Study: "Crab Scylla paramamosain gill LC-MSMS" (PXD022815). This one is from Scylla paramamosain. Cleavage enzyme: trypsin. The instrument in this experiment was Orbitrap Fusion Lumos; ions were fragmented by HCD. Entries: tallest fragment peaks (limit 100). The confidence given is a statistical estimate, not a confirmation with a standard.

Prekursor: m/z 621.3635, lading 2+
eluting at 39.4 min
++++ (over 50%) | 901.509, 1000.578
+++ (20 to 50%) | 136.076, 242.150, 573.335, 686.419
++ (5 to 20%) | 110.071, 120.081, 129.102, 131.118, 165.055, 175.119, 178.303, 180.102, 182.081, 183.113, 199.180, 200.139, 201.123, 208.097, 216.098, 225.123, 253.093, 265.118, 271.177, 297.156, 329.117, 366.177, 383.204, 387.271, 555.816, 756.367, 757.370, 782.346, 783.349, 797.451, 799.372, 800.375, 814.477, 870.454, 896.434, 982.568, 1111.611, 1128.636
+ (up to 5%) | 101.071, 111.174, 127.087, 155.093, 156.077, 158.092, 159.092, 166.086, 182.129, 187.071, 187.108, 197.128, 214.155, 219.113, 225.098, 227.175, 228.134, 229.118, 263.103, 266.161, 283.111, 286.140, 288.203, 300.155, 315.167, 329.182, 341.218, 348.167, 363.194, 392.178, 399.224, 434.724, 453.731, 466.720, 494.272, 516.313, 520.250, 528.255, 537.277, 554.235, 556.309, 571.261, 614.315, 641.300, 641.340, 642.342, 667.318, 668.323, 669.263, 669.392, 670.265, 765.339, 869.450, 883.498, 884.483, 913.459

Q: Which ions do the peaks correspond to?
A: y1 +R (175.12); y2 +L (288.20); y3 +V (387.27); y4 +E (516.31); y5 +G (573.34); y6 +I (686.42); y7 +Q (814.48); y8 +S (901.51); y9 +V (1000.58); y10 +Q (1128.64); b2 +IQ (242.15); b3 +V (341.22); b5 +SQ (556.31); b6 +I (669.39); y1-NH3 (158.09); y2-NH3 (271.18); y7-NH3 (797.45); y8-H2O (883.50); y8-NH3 (884.48); y9-H2O (982.57); y10-NH3 (1111.61); y10-H2O^2 (555.82); b2-NH3 (225.12); a2 (214.16); internal GE (187.07); internal VS (187.11); internal QV-CO (200.14); internal EV-CO (201.12); internal SQ (216.10); internal QV (228.13); internal EV (229.12); internal GEV (286.14); internal QVS-H2O (297.16); internal IGE (300.16); internal QVS (315.17); internal SQI (329.18); internal IGEV (399.22); Q immonium (101.07)

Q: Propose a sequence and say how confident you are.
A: IQVSQIGEVLR
P(correct): 0.99

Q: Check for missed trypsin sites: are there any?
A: None.

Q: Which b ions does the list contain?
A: b2, b3, b5 and b6.

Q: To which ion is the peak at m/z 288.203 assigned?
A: Ion y2 is the peak at m/z 288.203: the last 2 residues (LR), charge 1+.

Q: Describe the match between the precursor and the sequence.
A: Calc. m/z 621.3642, error -1.2 ppm.